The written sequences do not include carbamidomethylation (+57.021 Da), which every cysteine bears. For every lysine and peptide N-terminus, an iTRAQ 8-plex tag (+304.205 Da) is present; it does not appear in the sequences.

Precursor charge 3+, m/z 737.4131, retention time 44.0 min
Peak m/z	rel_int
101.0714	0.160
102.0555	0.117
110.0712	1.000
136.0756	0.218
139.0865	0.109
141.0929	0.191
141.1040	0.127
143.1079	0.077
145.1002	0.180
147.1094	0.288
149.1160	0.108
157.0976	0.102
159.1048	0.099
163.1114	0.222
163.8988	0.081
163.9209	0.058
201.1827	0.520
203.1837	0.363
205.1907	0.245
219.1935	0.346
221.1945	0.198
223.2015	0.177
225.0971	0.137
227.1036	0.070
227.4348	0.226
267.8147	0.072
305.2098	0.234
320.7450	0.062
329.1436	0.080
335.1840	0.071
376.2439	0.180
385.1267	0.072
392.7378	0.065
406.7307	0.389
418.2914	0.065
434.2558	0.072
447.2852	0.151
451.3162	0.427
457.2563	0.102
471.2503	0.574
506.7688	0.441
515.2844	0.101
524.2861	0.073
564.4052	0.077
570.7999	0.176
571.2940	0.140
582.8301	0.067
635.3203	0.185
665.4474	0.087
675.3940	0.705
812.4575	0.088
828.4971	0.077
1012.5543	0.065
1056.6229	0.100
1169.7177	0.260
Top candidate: AALDHEAQELYTLK, 99%
Modified residues: only the fixed ones
Elemental formula: C85[13C]14H160N24[15N]2O30
Calculated mass: 2209.2204 Da
Mass error: -1.3 ppm
Bond coverage: 11 of 13
Neutral mass: 2209.217 Da
Stretches of unproven order: L3-D4, L10-Y11
Fragment matches: 101.0714 [Imm-Q] | 102.0555 [Imm-E] | 110.0712 [Imm-H] | 136.0756 [Imm-Y] | 305.2098 [cleaved tag] | 329.1436 [int(EAQ)] | 376.2439 [b1] | 406.7307 [b5++] | 447.2852 [b2] | 451.3162 [y1] | 471.2503 [b6++] | 506.7688 [b7++] | 564.4052 [y2] | 570.7999 [b8++] | 635.3203 [b9++] | 665.4474 [y3] | 675.3940 [b4] | 812.4575 [b5]

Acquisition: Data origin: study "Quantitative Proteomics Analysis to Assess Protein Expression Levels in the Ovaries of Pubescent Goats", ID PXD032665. Species: Capra hircus. Digest: trypsin. The data come from Q Exactive HF.